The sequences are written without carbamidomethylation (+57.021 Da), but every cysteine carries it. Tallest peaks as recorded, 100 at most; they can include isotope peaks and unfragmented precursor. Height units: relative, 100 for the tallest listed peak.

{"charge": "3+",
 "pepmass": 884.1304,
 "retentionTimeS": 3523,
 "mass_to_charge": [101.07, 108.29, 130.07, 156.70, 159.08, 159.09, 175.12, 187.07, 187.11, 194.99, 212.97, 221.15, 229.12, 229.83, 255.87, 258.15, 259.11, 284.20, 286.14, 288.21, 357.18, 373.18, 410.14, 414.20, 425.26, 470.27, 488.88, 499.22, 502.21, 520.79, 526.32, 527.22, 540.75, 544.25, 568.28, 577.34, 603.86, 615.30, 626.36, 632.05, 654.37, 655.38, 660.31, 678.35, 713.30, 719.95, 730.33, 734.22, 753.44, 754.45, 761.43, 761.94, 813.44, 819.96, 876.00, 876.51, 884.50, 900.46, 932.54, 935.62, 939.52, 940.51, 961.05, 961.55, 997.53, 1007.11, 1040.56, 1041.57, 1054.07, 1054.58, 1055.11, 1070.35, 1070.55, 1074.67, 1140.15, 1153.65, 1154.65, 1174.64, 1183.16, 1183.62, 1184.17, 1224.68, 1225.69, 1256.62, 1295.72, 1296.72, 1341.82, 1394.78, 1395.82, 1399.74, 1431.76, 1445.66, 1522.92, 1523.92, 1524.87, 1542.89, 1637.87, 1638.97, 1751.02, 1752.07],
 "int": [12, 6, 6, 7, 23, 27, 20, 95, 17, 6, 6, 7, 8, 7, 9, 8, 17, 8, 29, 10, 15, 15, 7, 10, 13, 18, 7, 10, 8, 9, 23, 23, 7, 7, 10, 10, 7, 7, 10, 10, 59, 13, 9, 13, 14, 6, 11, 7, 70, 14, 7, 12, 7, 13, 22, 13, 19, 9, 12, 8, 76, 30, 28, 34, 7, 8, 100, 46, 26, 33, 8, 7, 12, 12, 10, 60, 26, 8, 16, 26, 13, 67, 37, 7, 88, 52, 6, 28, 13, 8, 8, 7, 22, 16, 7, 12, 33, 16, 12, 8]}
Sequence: GEVSGNWGLLDQVAALTWVQTHIR (confidence 99%)
Modifications: none
Precursor mass error: +1.1 ppm
Matched intensity: 71%
Bonds covered: 21 of 23
Source protein: Thyroglobulin (TG, P01266)
Fragment ions: 101.07 [immonium Q]; 159.08 [a2]; 159.09 [immonium W]; 175.12 [y1]; 187.07 [b2]; 187.11 [int(VS)]; 229.12 [int(EV)]; 258.15 [a3]; 259.11 [int(SGN)]; 284.20 [int(GLL)]; 286.14 [b3]; 288.21 [y2]; 373.18 [b4]; 425.26 [y3]; 470.27 [y7²⁺]; 520.79 [y8²⁺]; 526.32 [y4]; 527.22 [b6-NH3]; 577.34 [y9²⁺]; 654.37 [y5]; 713.30 [b7-NH3]; 730.33 [b7]; 753.44 [y6]; 761.94 [y13²⁺]; 876.00 [y15²⁺]; 876.51 [y15²⁺+i]; 932.54 [y16²⁺]; 939.52 [y7]; 940.51 [y7+i]; 961.05 [y17²⁺]; 961.55 [y17²⁺+i]; 1040.56 [y8]; 1041.57 [y8+i]; 1054.07 [y18²⁺]; 1054.58 [y18²⁺+i]; 1153.65 [y9]; 1154.65 [y9+i]; 1224.68 [y10]; 1225.69 [y10+i]; 1256.62 [b12]; 1295.72 [y11]; 1296.72 [y11+i]; 1394.78 [y12]; 1637.87 [y14]

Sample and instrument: Derived from Homo sapiens. Fragmentation: HCD.